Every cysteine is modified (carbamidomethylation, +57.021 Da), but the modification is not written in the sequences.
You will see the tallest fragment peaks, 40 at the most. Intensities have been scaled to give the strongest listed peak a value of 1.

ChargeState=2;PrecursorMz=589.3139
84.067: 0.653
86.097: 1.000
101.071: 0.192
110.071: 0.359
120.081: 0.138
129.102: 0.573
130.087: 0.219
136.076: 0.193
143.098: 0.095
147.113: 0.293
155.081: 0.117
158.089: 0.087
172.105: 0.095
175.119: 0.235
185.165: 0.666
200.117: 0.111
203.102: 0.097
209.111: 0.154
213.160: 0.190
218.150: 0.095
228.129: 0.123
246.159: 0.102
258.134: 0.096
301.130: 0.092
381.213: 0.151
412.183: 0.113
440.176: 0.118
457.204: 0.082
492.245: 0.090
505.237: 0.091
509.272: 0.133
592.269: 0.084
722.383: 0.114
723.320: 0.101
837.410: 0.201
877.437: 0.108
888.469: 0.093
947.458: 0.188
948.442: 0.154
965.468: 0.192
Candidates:
1) IVQDNVQYAK (prob. 99%)
Formula: C52H84N14O17 | Precursor error: -0.5 ppm | Intensity explained: 60% | Cleavages seen: 7 of 9
Fragment annotation:
* 86.097 = imm L/I
* 101.071 = imm Q
* 129.102 = y1-H2O
* 130.087 = y1-NH3
* 136.076 = imm Y
* 147.113 = y1
* 185.165 = a2
* 213.160 = b2
* 218.150 = y2
* 381.213 = y3
* 457.204 = internal-VQDN
* 492.245 = y4-NH3
* 505.237 = internal-NVQY
* 509.272 = y4
* 722.383 = y6
* 837.410 = y7
* 947.458 = y8-H2O
* 948.442 = y8-NH3
* 965.468 = y8

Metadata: Conditions of this sample: organism: Physcomitrella patens. The peptides come from proteins digested with trypsin. Spectra from Q Exactive.